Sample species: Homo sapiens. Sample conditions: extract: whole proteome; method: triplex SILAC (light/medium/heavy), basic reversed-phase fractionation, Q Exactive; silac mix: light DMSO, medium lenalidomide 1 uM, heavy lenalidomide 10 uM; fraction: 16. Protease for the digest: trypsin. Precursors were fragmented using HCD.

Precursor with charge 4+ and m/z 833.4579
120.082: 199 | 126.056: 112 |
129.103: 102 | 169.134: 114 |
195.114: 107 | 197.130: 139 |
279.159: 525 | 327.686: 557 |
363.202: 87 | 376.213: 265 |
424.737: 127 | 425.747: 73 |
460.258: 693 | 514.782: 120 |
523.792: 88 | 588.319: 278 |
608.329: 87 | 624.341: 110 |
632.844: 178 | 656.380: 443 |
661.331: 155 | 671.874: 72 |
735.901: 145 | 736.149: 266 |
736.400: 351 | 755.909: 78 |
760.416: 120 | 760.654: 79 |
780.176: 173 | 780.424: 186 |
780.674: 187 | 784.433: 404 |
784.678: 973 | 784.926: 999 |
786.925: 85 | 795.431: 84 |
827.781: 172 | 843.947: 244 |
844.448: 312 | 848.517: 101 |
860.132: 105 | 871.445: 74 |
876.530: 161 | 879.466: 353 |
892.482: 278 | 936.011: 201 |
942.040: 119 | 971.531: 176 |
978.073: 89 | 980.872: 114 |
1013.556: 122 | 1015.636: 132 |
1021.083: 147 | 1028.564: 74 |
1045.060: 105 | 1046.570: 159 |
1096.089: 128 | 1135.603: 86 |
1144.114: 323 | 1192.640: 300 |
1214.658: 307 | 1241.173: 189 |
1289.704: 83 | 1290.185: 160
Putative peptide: PVPPPPAPPPPPTFALANTEKPTLNKTEQAGR
Probability: 0.99
Not ruled out: none found
Modifications: none | Formula: C152H240N40O44 | Monoisotopic mass: 3329.7772 Da | Precursor mass error: +7.6 ppm | Source protein: WAS/WASL-interacting protein family member 1 (WIPF1, O43516) | Organism: Homo sapiens | Order not fixed by the main ion series: P1-V2, P5-A7, P12-T13, P22-K26, T27-R32
Peak assignments: {"120.082": "Imm-F", "169.134": "a2", "197.130": "b2", "363.202": "internal-PPPA", "460.258": "internal-PPPPA", "624.341": "y17 3+", "656.380": "b7", "661.331": "y6", "671.874": "y12 2+", "736.400": "y13 2+", "786.925": "y14 2+", "795.431": "y22 3+", "827.781": "y23 3+", "843.947": "y15 2+", "844.448": "y15 2+ M+1", "860.132": "y24 3+", "879.466": "y16 2+", "892.482": "y25 3+", "936.011": "y17 2+", "971.531": "y18 2+", "980.872": "y28 3+", "1045.060": "y19 2+", "1135.603": "y21-NH3 2+", "1144.114": "y21 2+", "1192.640": "y22 2+", "1214.658": "y11", "1241.173": "y23 2+", "1289.704": "y24 2+"}